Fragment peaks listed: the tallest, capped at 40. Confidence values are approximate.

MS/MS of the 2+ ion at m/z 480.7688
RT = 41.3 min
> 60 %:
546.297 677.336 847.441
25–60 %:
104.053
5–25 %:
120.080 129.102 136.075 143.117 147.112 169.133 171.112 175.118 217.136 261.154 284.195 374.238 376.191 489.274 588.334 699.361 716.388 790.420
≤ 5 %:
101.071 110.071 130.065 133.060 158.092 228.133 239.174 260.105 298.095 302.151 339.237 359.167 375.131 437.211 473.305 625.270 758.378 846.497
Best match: IGLMGLNSR, probability 0.99
Molecular formula: C40H73N13O12S
Theoretical neutral mass: 959.5222 Da
Precursor mass error: +0.8 ppm
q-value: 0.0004
Protein: Alanine--glyoxylate aminotransferase (LOC116300507, A0A6P8ICF4)
Stretches of unproven order: N7-S8
Peak assignments:
| m/z | ion |
|---|---|
| 104.053 | imm M |
| 143.117 | a2 |
| 158.092 | y1-NH3 |
| 171.112 | b2 |
| 175.118 | y1 |
| 228.133 | internal-LN |
| 284.195 | b3 |
| 302.151 | internal-GLM |
| 359.167 | y3-NH3 |
| 376.191 | y3 |
| 489.274 | y4 |
| 546.297 | y5 |
| 677.336 | y6 |
| 790.420 | y7 |
| 847.441 | y8 |

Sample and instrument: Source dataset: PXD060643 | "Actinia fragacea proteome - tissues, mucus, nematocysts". In terms of species, the sample is from Actinia fragacea. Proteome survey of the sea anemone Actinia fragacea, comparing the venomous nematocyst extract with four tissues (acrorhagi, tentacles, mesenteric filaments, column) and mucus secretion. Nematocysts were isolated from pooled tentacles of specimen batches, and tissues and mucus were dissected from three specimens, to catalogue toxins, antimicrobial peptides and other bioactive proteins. Sample details: extract: SDT buffer protein extract, trypsin digest. Proteins were proteolysed with trypsin. Instrument used: Q Exactive HF.